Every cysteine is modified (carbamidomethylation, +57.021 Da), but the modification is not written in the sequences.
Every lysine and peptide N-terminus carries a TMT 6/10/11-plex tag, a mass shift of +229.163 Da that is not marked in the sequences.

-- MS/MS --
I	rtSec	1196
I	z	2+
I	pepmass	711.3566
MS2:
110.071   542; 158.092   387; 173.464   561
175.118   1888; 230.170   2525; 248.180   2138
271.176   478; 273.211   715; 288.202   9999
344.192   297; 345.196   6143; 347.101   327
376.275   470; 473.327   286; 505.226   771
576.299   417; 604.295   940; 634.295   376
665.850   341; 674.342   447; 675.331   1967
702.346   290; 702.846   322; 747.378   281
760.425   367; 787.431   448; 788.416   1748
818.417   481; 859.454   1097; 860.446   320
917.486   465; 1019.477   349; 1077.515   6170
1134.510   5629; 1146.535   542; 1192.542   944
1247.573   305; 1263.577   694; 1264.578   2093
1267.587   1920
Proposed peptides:
- N[Deamidated]CVAIACDLR, 99%
Molecular formula: C55[13C]4H101N16[15N]O19S2
Monoisotopic mass: 1420.7006 Da
Matched intensity: 77%
Source protein: Proteasome subunit beta (CTHT_0054190, G0SBN3)
Residues: 19-28
Organism: Chaetomium thermophilum
Precursor neutral mass: 1420.699 Da
Residues the ladder does not order: none
Ion assignments: y1-NH3 at 158.09 | y1 at 175.12 | whole tag at 230.17 | y2-NH3 at 271.18 | y2 at 288.20 | b1 at 345.20 | ACD internal at 347.10 | b2 at 505.23 | a3 at 576.30 | b3 at 604.30 | y5 at 634.30 | b4 at 675.33 | prec-H2O++ at 702.35 | prec-NH3++ at 702.85 | y6 at 747.38 | a5 at 760.43 | b5 at 788.42 | y7 at 818.42 | b6 at 859.45 | y8 at 917.49 | b7 at 1019.48 | y9 at 1077.52 | b8 at 1134.51

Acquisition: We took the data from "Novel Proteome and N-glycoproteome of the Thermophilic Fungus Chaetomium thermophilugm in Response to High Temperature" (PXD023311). The sample was taken from Thermochaetoides thermophila. Sample conditions: strain: CGMCC 3.17990; material: mycelium; medium: CCM medium; time: 3 days growth; temperature: 30, 50 and 55 °C mixed in one TMT set; fraction: 10. Proteins were digested with trypsin. Measured on Q Exactive Plus (HCD).